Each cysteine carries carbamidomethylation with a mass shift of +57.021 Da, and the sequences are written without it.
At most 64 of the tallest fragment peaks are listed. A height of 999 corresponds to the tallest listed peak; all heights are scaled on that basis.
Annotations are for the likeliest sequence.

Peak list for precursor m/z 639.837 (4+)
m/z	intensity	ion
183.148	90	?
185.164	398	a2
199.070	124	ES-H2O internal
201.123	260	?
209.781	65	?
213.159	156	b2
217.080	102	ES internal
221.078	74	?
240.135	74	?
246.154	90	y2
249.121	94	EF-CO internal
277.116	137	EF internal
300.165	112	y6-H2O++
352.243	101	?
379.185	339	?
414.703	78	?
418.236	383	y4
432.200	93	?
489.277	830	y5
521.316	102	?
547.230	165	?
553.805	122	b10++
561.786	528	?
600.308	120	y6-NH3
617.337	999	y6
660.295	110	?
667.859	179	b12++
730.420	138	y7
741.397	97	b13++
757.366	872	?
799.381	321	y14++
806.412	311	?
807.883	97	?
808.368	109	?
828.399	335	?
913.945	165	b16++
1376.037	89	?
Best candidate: LVPGRHDIAFVEFESEIQAATAR (prob. 0.90)
Formula: C114H178N32O35; Calculated mass: 2555.3132 Da; Bond coverage: 10 of 22; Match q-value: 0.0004; Protein: RRM domain-containing protein (TRIADDRAFT_18899, B3RKP7); Protein positions: 161-183; Measured neutral mass: 2555.319 Da

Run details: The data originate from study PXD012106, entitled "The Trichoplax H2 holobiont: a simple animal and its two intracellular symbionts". Source organism: Trichoplax sp. H2. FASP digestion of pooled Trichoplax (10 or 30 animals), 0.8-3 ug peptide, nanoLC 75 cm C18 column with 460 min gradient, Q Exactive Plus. Sample conditions: material: whole animals. Digest: trypsin. The spectra were recorded with HCD fragmentation.